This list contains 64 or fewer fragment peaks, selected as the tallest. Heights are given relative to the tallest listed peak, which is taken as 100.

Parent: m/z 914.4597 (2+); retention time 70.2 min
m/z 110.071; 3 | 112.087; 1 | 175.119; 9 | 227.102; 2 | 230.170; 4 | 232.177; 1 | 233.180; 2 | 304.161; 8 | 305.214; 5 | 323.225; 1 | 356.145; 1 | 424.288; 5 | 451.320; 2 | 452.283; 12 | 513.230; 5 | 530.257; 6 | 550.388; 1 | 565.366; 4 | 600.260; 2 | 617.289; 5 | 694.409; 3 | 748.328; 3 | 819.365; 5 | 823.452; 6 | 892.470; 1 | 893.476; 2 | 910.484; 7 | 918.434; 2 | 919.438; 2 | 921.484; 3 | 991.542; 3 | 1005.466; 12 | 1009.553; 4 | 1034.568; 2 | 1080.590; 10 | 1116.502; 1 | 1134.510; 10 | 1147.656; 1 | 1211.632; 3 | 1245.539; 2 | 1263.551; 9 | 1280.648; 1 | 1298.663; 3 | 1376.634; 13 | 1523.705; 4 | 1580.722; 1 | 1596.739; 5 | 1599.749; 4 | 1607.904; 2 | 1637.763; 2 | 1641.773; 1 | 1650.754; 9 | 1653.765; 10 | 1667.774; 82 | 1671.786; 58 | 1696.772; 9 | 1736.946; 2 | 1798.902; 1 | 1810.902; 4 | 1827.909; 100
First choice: [TMTpro]-FLEESVAMSPEER
Match confidence: 99%
Modifications: a TMTpro tag on the N-terminus
Formula: C73[13C]7H127N17[15N]2O27S
Monoisotopic mass: 1826.9045 Da
Mass error: +0.2 ppm
Intensity explained: 55%
Backbone bonds with an ion: 11 of 12
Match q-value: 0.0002
Protein's organism: Rattus norvegicus
Measured neutral mass: 1826.905 Da
Order not fixed by the main ion series: P10-E11
Fragment assignments: 175.12: y1; 304.16: y2; 530.26: y4; 617.29: y5; 748.33: y6; 819.37: y7; 918.43: y8; 1005.47: y9; 1134.51: y10; 1263.55: y11; 1376.63: y12; 452.28: b1; 565.37: b2; 694.41: b3; 823.45: b4; 910.48: b5; 1009.55: b6; 1080.59: b7; 1211.63: b8; 1298.66: b9; 513.23: y4-NH3; 600.26: y5-NH3; 1116.50: y10-H2O; 1245.54: y11-H2O; 892.47: b5-H2O; 991.54: b6-H2O; 1280.65: b9-H2O; 424.29: a1; 1827.91: prec; 356.15: int(PEE); 112.09: imm. R-NH3; 305.21: intact tag; 919.44: y8 iso1

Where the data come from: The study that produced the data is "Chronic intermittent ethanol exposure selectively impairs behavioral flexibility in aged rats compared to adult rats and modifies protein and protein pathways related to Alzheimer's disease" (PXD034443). Species sampled: Rattus norvegicus. Sample details: material: hippocampus; time: aged (70 weeks old at start); tmt mix: ethanol gavage and water gavage rats; fraction: 17. The protein sample was treated with trypsin for digestion. Recorded on Q Exactive HF.